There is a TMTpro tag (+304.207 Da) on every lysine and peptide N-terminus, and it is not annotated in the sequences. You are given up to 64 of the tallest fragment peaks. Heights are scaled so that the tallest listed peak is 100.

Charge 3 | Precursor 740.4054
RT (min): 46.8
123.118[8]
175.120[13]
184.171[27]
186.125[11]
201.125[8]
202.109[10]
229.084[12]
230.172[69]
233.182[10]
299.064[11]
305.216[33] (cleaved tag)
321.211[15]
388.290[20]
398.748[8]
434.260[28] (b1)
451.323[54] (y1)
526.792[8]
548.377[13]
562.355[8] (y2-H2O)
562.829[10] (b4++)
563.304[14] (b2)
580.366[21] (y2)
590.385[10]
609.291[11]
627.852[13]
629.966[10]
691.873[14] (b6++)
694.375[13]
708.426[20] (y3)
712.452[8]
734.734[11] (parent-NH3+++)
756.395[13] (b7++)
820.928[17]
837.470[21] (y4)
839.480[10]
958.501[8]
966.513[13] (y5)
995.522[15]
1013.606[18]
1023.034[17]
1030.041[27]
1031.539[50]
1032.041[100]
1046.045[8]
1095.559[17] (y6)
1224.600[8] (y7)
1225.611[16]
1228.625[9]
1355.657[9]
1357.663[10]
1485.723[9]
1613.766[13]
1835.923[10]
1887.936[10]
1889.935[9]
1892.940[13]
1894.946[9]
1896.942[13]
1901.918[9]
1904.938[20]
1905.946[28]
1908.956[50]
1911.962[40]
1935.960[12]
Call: EEKEEEEQEK
Conf.: confident
Modified residues: only the fixed ones; Molecular formula: C76[13C]21H158N16[15N]6O35; Mass error: +7.1 ppm; Matched intensity: 25%; Bonds covered: 9 of 9; From protein: Caldesmon 1 (Cald1, E9QA15); Species: Mus musculus

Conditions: Organism: Mus musculus. Hippocampal tissue fractions run on short gels, in-gel trypsin digestion, TMT18-plex labelling, pooled, basic pH RP fractionation, nano C18 90 min gradient LC-MS/MS on Orbitrap Exploris 480, data-dependent HCD. Sample conditions: run type: fraction series; material: hippocampus; fraction: 15. Enzymatic digestion was performed using trypsin. Acquired on Orbitrap Exploris 480 with HCD.